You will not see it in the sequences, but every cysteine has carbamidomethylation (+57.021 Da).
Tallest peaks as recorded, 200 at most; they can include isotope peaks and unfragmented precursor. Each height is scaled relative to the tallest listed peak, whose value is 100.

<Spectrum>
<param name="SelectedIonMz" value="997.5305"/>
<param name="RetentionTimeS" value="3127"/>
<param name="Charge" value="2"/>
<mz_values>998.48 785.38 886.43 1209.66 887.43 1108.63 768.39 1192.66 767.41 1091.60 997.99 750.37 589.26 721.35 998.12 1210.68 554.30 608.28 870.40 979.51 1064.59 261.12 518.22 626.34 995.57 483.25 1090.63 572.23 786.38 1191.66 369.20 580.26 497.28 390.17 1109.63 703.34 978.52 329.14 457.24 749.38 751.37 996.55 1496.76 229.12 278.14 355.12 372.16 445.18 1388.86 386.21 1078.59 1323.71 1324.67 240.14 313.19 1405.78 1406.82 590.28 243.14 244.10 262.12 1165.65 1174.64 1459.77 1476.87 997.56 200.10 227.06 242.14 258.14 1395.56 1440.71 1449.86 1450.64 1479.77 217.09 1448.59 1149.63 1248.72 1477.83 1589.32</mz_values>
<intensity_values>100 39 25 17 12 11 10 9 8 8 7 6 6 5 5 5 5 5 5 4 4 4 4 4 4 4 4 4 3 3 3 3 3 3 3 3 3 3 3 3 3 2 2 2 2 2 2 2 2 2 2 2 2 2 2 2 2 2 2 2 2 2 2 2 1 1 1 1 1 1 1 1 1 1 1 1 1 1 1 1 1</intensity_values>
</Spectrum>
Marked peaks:
ion	m/z
y4	518.22
y5 +A	589.26
y7 +PV	785.38
y8 +T	886.43
y12	1323.71
b10	995.57
b11 +I	1108.63
b12 +T	1209.66
b14 +PV	1405.78
b15 +A	1476.87
y5-17	572.23
b8-18	767.41
b8-17	768.39
b10-17	978.52
b11-18	1090.63
b11-17	1091.60
b12-18	1191.66
b12-17	1192.66
int. ASV	258.14
y7 iso1	786.38
y8 iso1	887.43
b11 iso1	1109.63
Candidate: IQASVATNPIITPVAQENQ, 90%
Molecular formula: C86H144N24O30
Theoretical neutral mass: 1993.0480 Da
Matched intensity: 42%
Bonds covered: 6 of 18
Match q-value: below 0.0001
Measured neutral mass: 1993.046 Da
Order not fixed by the main ion series: I1-T7, N8-I10, P13-V14, Q16-Q19

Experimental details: Cleavage enzyme: trypsin.